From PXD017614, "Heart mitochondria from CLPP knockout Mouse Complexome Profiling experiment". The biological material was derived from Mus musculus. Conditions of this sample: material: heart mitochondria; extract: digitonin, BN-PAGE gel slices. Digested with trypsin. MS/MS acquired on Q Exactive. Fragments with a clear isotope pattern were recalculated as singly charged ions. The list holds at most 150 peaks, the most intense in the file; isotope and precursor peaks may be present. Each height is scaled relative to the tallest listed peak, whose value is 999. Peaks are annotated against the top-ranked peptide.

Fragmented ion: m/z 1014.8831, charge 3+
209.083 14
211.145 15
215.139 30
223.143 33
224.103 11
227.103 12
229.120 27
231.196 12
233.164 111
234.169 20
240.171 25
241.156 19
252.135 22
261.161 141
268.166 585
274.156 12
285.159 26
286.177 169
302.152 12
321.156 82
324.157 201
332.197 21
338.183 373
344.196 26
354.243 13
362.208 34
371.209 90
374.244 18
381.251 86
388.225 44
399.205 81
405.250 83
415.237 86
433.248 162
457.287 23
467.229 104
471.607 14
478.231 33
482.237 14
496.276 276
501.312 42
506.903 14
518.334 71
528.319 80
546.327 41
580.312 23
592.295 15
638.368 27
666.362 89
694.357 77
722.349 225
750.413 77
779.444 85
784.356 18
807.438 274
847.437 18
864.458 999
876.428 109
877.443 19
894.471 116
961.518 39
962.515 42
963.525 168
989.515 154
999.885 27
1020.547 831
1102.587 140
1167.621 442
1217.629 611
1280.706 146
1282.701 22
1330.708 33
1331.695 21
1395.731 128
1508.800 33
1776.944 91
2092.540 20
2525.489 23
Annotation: internal LP = 211.145, internal TL = 215.139, internal PE = 227.103, internal ID = 229.120, internal LF-CO = 233.164, internal LF-CO isotope = 234.169, internal PGP = 252.135, internal LF = 261.161, b_3-H2O = 268.166, internal GGGL = 285.159, b_3 = 286.177, internal GPF = 302.152, y_2-NH3 = 321.156, internal PPE = 324.157, y_2 = 338.183, internal TLF-H2O = 344.196, internal TLF = 362.208, internal LFL = 374.244, internal PGII = 381.251, internal PGPF = 399.205, a_4 = 405.250, b_4-H2O = 415.237, b_4 = 433.248, y_3 = 467.229, internal PPEPG = 478.231, internal PGIID = 496.276, a_5 = 518.334, b_5-H2O = 528.319, b_5 = 546.327, y_4 = 580.312, y_6 = 750.413, y_7 = 807.438, y_8-NH3 = 847.437, y_8 = 864.458, y_9 = 963.525, y_10 = 1020.547, b_11-H2O = 1102.587, y_11 = 1167.621, y_12 = 1280.706, y_13 = 1395.731, y_14 = 1508.800
Proposed sequence: ATLFLPPEPGPFPGIIDLFGVGGGLLEYR, 99%
Theoretical neutral mass: 3041.6266 Da | Precursor error: +0.3 ppm | Matched intensity: 74% | Bond coverage: 15 of 28 | Neutral mass: 3041.627 Da